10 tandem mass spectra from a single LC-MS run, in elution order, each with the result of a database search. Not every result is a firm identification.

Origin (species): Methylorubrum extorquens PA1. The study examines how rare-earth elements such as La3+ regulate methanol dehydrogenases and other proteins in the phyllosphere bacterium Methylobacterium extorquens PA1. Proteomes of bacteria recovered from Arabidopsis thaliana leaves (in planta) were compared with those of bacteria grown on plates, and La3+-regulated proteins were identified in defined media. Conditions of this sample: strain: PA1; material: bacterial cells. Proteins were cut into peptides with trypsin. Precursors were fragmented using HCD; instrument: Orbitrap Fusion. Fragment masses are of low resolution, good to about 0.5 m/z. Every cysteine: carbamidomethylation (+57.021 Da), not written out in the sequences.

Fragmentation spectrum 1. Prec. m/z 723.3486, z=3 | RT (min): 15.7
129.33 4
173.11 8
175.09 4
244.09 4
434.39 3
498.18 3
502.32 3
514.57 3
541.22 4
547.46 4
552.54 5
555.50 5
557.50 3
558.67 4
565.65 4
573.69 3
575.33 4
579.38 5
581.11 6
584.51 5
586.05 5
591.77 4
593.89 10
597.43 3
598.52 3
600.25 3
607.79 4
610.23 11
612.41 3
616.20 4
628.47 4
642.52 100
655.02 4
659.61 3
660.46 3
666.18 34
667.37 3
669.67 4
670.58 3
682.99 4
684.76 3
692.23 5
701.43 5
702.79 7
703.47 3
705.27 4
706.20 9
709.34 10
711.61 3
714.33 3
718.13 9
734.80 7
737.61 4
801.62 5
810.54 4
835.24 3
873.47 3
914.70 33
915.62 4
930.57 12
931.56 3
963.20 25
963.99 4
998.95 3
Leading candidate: [+43.0058]-EAPPEKSAEAGKGGDQAQQAR
Assignment confidence: highly likely, 90%
Mods: carbamylation on the N-terminus
Cleavages seen: 11 of 20
Fragment ions: {"173.11": "b1", "175.09": "y1", "244.09": "b2", "502.32": "y4", "593.89": "y12^2+", "610.23": "y18^3+", "642.52": "y19^3+", "666.18": "y20^3+", "701.43": "y6", "737.61": "y15^2+", "801.62": "y16^2+", "873.47": "y8", "914.70": "y18^2+", "930.57": "y9", "931.56": "y9 isotope", "963.20": "y19^2+"}

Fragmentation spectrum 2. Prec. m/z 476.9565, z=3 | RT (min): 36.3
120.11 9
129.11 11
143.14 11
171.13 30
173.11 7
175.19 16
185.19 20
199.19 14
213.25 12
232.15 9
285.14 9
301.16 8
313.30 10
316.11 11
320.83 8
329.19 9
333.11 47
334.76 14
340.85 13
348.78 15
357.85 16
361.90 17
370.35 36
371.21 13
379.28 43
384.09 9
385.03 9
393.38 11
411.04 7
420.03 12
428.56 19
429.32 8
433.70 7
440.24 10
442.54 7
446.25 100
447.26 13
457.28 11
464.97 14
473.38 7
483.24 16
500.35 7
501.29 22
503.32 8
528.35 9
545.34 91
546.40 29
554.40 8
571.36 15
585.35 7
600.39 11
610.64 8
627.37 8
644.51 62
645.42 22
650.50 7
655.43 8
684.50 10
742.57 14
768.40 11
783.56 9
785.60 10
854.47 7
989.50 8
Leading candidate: no peptide assigned

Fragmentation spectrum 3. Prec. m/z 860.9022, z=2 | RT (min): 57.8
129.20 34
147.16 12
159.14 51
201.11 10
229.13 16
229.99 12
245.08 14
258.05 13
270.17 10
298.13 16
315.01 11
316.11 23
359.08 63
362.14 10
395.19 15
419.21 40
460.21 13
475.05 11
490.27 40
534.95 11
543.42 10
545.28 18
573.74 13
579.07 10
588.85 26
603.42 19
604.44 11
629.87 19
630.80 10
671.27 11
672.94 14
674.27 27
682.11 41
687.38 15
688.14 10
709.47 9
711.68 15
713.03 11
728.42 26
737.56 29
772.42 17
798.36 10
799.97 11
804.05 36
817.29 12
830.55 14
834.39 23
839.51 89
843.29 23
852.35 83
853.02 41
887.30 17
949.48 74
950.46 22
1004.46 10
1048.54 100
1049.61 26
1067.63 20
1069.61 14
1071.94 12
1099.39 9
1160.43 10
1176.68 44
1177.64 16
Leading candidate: [+43.0058]-ADEWKVDCAIAGSQK
Assignment confidence: highly likely, 85%
Mods: carbamylation on the N-terminus
Cleavages seen: 12 of 14
Fragment ions: {"129.20": "y1-H2O", "147.16": "y1", "159.14": "imm(W)", "359.08": "b3", "362.14": "y3", "419.21": "y4", "490.27": "y5", "545.28": "b4", "588.85": "y11^2+", "603.42": "y6", "674.27": "y7", "682.11": "y12^2+", "772.42": "b6", "804.05": "y14^2+", "834.39": "y8", "887.30": "b7", "949.48": "y9", "950.46": "y9 isotope", "1048.54": "y10", "1049.61": "y10 isotope", "1176.68": "y11", "1177.64": "y11 isotope"}

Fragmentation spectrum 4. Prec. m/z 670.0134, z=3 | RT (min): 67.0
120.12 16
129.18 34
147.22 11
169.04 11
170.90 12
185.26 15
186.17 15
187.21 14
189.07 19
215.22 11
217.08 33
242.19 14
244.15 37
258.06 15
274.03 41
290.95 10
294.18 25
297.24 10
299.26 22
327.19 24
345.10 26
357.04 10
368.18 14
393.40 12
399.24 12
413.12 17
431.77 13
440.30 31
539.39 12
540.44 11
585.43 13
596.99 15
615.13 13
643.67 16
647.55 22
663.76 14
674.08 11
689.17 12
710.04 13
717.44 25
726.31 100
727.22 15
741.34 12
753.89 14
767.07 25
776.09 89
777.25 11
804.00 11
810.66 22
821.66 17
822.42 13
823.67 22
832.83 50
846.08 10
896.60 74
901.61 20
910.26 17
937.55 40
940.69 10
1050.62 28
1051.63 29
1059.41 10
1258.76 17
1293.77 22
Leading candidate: TDGALVSAN[+0.9840]KLDDTVNVFK
Assignment confidence: highly likely, 95%
Mods: deamidation on N9
Cleavages seen: 11 of 18
Fragment ions: {"120.12": "imm(F)", "129.18": "y1-H2O", "147.22": "y1", "189.07": "a2", "217.08": "b2", "274.03": "b3", "294.18": "y2", "327.19": "b4-H2O", "345.10": "b4", "393.40": "y3", "440.30": "b5-H2O", "647.55": "y11^2+", "726.31": "y13^2+", "767.07": "y14-H2O^2+", "776.09": "y14^2+", "832.83": "y15^2+", "896.60": "y17^2+", "937.55": "y8", "1050.62": "y9", "1293.77": "y11"}

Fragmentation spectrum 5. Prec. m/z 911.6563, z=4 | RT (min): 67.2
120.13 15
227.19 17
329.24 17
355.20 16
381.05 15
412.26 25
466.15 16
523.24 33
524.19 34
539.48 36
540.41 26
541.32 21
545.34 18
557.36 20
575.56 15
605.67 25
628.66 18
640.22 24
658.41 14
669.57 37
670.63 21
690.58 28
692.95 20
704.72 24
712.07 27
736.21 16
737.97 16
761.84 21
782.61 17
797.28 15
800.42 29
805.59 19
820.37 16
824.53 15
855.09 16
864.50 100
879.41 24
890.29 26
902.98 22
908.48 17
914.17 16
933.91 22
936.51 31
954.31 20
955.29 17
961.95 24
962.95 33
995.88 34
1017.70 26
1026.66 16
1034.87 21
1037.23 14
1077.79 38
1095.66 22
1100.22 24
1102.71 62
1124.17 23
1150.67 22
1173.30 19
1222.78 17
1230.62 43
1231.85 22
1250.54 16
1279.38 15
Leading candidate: GLTGTDPEAIEGDSTFEGDVENETTPEGGVDPNHR selected as M+1
Assignment confidence: highly likely, 90%
Mods: none
Cleavages seen: 9 of 34
Fragment ions: {"120.13": "imm(F)", "329.24": "b4", "412.26": "b5-H2O", "523.24": "y4", "539.48": "y10^2+", "545.34": "b6", "933.91": "y17^2+", "961.95": "y18^2+", "1026.66": "y19^2+", "1077.79": "y10", "1100.22": "y20^2+", "1150.67": "y21^2+"}

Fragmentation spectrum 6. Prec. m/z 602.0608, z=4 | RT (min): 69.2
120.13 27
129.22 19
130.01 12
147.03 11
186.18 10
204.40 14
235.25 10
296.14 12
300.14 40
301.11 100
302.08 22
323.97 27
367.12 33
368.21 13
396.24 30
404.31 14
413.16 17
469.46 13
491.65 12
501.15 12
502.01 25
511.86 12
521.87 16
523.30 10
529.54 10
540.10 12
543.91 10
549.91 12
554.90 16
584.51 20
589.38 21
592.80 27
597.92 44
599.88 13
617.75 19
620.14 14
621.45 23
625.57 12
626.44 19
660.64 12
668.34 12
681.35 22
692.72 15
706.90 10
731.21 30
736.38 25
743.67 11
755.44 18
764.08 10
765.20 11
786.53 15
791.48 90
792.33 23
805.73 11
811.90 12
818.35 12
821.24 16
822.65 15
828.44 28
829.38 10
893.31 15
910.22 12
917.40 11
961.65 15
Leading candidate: [+43.0058]-WHPGTNVGMGKDHTLFALVPGK
Assignment confidence: less likely, 35%
Fragment ions: {"120.13": "imm(F)", "147.03": "y1", "301.11": "y3", "367.12": "b2", "584.51": "y6", "597.92": "prec-H2O^4+", "731.21": "b13^2+ or y7", "736.38": "b6", "818.35": "b7-NH3"}

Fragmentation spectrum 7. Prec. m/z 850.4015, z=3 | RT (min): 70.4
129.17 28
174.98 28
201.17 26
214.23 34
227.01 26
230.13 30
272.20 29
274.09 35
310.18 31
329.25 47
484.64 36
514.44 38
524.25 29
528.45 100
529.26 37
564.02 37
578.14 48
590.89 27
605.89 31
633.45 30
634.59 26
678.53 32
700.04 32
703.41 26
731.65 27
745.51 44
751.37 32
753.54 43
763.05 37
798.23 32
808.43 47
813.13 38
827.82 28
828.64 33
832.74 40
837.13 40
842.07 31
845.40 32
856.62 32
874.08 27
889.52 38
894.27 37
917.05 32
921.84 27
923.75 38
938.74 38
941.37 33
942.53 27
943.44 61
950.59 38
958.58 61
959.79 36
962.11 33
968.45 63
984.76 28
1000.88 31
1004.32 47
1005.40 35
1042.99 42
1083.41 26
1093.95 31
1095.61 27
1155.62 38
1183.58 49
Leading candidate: AWHETYGLPVLVTNCSN[+0.9840]NYGPR
Assignment confidence: more likely than not, 75%
Next best: AWHETYGLPVLVTNCSNN[+0.9840]YGPR - less likely, 15%
Fragment ions (first sequence): {"174.98": "y1", "230.13": "a2", "272.20": "y2", "329.25": "y3", "524.25": "b4", "528.45": "b9^2+", "578.14": "b10^2+", "703.41": "y6-H2O", "808.43": "y7", "845.40": "b7", "958.58": "b8", "968.45": "y8", "1183.58": "y10"}

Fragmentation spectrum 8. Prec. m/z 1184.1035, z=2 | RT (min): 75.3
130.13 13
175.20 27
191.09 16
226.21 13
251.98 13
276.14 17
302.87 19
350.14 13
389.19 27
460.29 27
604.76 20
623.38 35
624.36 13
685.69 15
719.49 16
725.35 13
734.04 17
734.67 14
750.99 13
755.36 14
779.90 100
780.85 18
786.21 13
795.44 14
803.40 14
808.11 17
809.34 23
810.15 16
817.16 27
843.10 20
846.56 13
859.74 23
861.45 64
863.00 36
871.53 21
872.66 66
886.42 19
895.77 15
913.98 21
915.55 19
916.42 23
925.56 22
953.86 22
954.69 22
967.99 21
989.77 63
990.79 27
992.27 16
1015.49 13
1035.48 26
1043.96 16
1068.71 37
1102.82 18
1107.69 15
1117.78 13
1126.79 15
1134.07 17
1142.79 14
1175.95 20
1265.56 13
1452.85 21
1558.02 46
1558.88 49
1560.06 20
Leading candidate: DCLAYWPSGTIIKPQYAVQR selected as M+1
Assignment confidence: almost certain, 99%
Mods: only the fixed ones
Cleavages seen: 8 of 19
Fragment ions: {"175.20": "y1", "276.14": "b2", "389.19": "b3", "460.29": "b4", "623.38": "b5", "624.36": "b5 isotope", "779.90": "y14^2+", "809.34": "b6", "861.45": "y7", "872.66": "y15^2+", "989.77": "y8 or y17^2+", "1102.82": "y9", "1558.02": "y14", "1558.88": "y14 isotope"}

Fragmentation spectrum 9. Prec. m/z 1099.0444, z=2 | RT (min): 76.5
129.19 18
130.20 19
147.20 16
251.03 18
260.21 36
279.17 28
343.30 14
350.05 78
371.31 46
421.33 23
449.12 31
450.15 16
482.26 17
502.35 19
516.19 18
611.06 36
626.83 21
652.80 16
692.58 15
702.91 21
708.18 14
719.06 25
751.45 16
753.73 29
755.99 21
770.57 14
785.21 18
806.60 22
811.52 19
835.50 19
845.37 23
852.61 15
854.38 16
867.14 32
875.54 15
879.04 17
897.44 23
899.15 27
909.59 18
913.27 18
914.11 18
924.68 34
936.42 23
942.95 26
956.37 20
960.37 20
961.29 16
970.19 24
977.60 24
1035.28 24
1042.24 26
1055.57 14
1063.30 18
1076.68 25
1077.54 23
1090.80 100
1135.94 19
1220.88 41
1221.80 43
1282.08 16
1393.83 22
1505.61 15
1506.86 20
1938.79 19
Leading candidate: DYAVQDLGN[+0.9840]GRTEFQIELK
Assignment confidence: highly likely, 85%
Mods: deamidation on N9
Cleavages seen: 8 of 18
Fragment ions: {"129.19": "y1-H2O", "130.20": "y1-NH3", "147.20": "y1", "251.03": "a2", "260.21": "y2", "279.17": "b2", "350.05": "b3", "371.31": "y3-H2O", "421.33": "a4", "449.12": "b4", "502.35": "y4", "611.06": "y10^2+", "753.73": "y13^2+", "845.37": "b8-NH3", "924.68": "y16^2+", "960.37": "b9-NH3 or y17^2+", "977.60": "b9", "1220.88": "y10", "1505.61": "y13"}

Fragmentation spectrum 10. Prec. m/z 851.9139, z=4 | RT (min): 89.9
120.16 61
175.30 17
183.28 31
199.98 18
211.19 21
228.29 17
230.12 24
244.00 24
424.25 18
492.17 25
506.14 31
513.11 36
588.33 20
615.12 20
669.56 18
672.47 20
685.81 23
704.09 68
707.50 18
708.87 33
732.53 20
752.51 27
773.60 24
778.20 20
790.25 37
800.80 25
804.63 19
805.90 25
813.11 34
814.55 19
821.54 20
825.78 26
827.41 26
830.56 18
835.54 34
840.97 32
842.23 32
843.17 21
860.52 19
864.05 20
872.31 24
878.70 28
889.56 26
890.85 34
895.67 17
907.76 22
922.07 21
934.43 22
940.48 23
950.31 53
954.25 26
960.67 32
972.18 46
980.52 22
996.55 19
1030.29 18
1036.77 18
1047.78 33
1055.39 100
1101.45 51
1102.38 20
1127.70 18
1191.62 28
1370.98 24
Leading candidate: AVGLTNDTSCEFPITQADLGDAMGLSTVHINR selected as M+1
Assignment confidence: more likely than not, 80%
Fragment ions: {"120.16": "imm(F)", "175.30": "y1", "228.29": "b3", "424.25": "b5-H2O", "685.81": "y13^2+", "704.09": "y20^3+", "835.54": "y16^2+", "950.31": "y18^2+ or y26^3+", "960.67": "b18^2+", "996.55": "y9", "1055.39": "y20^2+", "1127.70": "y10"}